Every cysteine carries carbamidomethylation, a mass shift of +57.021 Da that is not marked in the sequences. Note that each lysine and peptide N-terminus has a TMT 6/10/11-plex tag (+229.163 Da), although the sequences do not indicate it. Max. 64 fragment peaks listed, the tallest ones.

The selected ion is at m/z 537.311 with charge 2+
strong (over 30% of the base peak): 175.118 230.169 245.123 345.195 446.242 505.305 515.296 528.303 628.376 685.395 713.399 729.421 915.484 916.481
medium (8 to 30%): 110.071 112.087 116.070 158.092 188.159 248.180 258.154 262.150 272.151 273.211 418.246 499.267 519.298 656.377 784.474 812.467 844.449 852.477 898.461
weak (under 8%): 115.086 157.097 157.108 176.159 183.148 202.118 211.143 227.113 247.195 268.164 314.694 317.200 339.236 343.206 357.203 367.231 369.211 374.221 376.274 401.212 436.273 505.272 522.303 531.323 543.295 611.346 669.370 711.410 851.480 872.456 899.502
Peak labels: 175.12: y1, 262.15: y2, 531.32: y5, 628.38: y6, 314.69: y6++, 729.42: y7, 345.20: b1, 446.24: b2, 543.30: b3, 656.38: b4, 713.40: b5, 812.47: b6, 899.50: b7, 157.11: y1-H2O, 158.09: y1-NH3, 245.12: y2-NH3, 343.21: y3-H2O, 401.21: y4-NH3, 611.35: y6-NH3, 711.41: y7-H2O, 317.20: a1, 515.30: a3, 784.47: a6, 528.30: precursor-H2O++, 157.10: int(GV), 183.15: int(PI-CO), 211.14: int(PI), 268.16: int(PIG), 367.23: int(PIGV), 369.21: int(TPIG), 112.09: immonium R-NH3, 230.17: tag ion
Leading candidate: DTPIGVSR - very strong, 99%
Modified residues: only the fixed ones | Monoisotopic mass: 1072.6080 Da | Explained intensity: 61% | Bonds covered: 7 of 7 | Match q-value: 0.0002 | Precursor neutral mass: 1072.607 Da

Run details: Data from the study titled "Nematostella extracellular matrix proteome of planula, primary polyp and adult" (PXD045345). Species of origin: Nematostella vectensis. Experimental condition: material: decellularized mesoglea (extracellular matrix). The digestion used trypsin. Measured on Q Exactive.